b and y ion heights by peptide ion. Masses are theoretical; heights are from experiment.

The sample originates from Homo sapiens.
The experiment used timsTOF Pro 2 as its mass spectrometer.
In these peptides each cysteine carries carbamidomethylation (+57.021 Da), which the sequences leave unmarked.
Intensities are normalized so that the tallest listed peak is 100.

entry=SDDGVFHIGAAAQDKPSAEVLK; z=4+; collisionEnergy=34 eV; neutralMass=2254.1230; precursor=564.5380
 m/z (Th)      Int. assignment
=============================
  260.197        83        y2
  375.115        75        b4
  488.308        65        y4
  557.809        71     y10++
  646.377        66        y6
  692.875       100     y14++
  743.430        31        y7
  749.417        43     y15++
  758.310        39        b7
  817.947        96     y16++
  848.900        76     b17++
  871.525        31        y8
  986.552        66        y9
  999.453        45       b10
 1070.490        25       b11
 1384.743        41       y14
END

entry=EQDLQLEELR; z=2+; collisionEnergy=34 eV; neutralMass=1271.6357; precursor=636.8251
 m/z (Th)      Int. assignment
=============================
  258.108        37        b2
  373.135        31        b3
  417.246        40        y3
  486.219        36        b4
  546.288        50        y4
  614.278        24        b5
  659.372       100        y5
  727.362        32        b6
  787.431        78        y6
  900.515        24        y7
  985.447        18        b8
 1015.542        19        y8
END

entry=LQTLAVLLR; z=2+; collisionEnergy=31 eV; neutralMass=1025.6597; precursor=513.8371
 m/z (Th)      Int. assignment
=============================
  242.150        25        b2
  288.203        14        y2
  343.198        37        b3
  401.287        27        y3
  456.282        12        b4
  500.355        36        y4
  571.393       100        y5
  626.387        11        b6
  684.477        57        y6
  739.471        22        b7
  785.524        69        y7
  913.583        15        y8
END

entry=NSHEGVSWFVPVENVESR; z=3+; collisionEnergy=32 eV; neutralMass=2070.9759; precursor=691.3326
 m/z (Th)      Int. assignment
=============================
  339.141        29        b3
  391.194        45        y3
  465.238       100      y8++
  468.184        49        b4
  490.262        22        y4
  514.772        64      y9++
  522.730        47      b9++
  572.265        48     b10++
  604.305        37        y5
  620.791        46     b11++
  624.274        26        b6
  711.306        22        b7
  733.348        41        y6
  832.416        26        y7
  897.385        52        b8
  929.469        72        y8
 1028.537        29        y9
 1044.453        35        b9
 1143.522        23       b10
END

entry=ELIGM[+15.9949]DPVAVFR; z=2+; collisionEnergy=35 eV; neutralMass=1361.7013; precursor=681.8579
 m/z (Th)      Int. assignment
=============================
  243.134        56        b2
  322.187        48        y2
  492.293        43        y4
  560.275        35        b5
  591.361        41        y5
  675.302        42        b6
  688.414        57        y6
  803.441        37        y7
  871.423       100        b8
  942.460        26        b9
 1007.498        64        y9
END

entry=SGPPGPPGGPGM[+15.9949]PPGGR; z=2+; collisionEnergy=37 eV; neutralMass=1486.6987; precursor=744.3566
 m/z (Th)      Int. assignment
=============================
  339.166       100        b4
  396.188        63        b5
  483.267        88        y5
  493.241        33        b6
  647.315        67        b8
  687.324        56        y7
  704.336        42        b9
  784.377        51        y8
  841.398        65        y9
  995.473        37       y11
 1092.526        29       y12
 1149.547        61       y13
 1246.600        55       y14
END

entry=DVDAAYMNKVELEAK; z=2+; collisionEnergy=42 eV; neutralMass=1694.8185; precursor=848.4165
 m/z (Th)      Int. assignment
=============================
  330.130        59        b3
  347.193        45        y3
  401.167        87        b4
  460.277        48        y4
  472.204        56        b5
  589.319       100        y5
  635.267        75        b6
  766.308        43        b7
  816.483        50        y7
  930.525        55        y8
 1008.445        78        b9
 1061.566        58        y9
 1107.514        65       b10
 1224.629        54       y10
 1295.666        48       y11
 1349.641        60       b12
 1481.730        39       y13
END

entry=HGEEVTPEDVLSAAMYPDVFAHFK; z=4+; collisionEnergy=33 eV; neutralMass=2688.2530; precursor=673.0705
 m/z (Th)      Int. assignment
=============================
  374.711        55      y6++
  453.173        63        b4
  480.751        43      y8++
  552.241        55        b5
  562.282        10      y9++
  647.302        40     b12++
  649.346        31        y5
  653.289        71        b6
  663.321        22     y11++
  698.840        47     y12++
  742.356        44     y13++
  798.898        30     y14++
  848.432        22     y15++
  863.441        66        y7
  879.384        16        b8
  960.494       100        y8
  994.411        37        b9
 1093.480        52       b10
 1094.499        16     b20++
 1123.557        29        y9
 1325.635        45       y11
END

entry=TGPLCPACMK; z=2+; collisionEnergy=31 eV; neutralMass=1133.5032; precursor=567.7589
 m/z (Th)      Int. assignment
=============================
  369.213        79        b4
  438.184        61        y3
  529.244       100        b5
  606.274        81        y5
  626.297        70        b6
  766.304        79        y6
  879.389        51        y7
  976.441        68        y8
END

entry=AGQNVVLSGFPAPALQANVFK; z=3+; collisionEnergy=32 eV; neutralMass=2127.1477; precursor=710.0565
 m/z (Th)      Int. assignment
=============================
  294.181        50        y2
  470.236        44        b5
  494.285        65      y9++
  507.293        38        y4
  569.304        35        b6
  578.330        52        y5
  682.388        44        b7
  706.388        51        y6
  819.472        31        y7
  826.442        17        b9
  890.509        53        y8
  973.510        68       b10
  987.562       100        y9
 1058.599        30       y10
END

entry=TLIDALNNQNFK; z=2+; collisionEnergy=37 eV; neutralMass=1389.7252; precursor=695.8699
 m/z (Th)      Int. assignment
=============================
  215.139        91        b2
  408.224        87        y3
  514.287        96        b5
  536.283        64        y4
  650.326        84        y5
  764.369        58        y6
  877.453        48        y7
  948.490        47        y8
 1063.517       100        y9
 1176.601        53       y10
END

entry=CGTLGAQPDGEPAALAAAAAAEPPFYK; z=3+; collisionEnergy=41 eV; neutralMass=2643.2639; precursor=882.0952
 m/z (Th)      Int. assignment
=============================
  432.191        55        b4
  457.245        24        y3
  554.297        31        y4
  560.250        46        b6
  651.350       100        y5
  688.308        85        b7
  780.393        50        y6
  785.361        21        b8
  851.430        50        y7
  900.388        23        b9
  922.467        40        y8
  957.409        27       b10
  978.989        63     y20++
  993.504        38        y9
 1064.541        35       y10
 1086.452        15       b11
 1135.578        36       y11
 1206.615         7       y12
 1438.663        29       b15
END

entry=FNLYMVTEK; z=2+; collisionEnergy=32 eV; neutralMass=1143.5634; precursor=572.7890
 m/z (Th)      Int. assignment
=============================
  262.119        22        b2
  276.155        18        y2
  375.203        17        b3
  377.203       100        y3
  476.271        14        y4
  538.266        26        b4
  607.312        48        y5
  770.375        30        y6
  883.459        47        y7
  997.502        26        y8
  998.465        27        b8
END

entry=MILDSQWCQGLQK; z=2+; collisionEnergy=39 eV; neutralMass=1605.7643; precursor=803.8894
 m/z (Th)      Int. assignment
=============================
  245.132       100        b2
  388.255        90        y3
  473.243        48        b4
  573.336        76        y5
  733.366        40        y6
  874.413        66        b7
  919.445        43        y7
 1047.504        40        y8
 1249.563        54       y10
END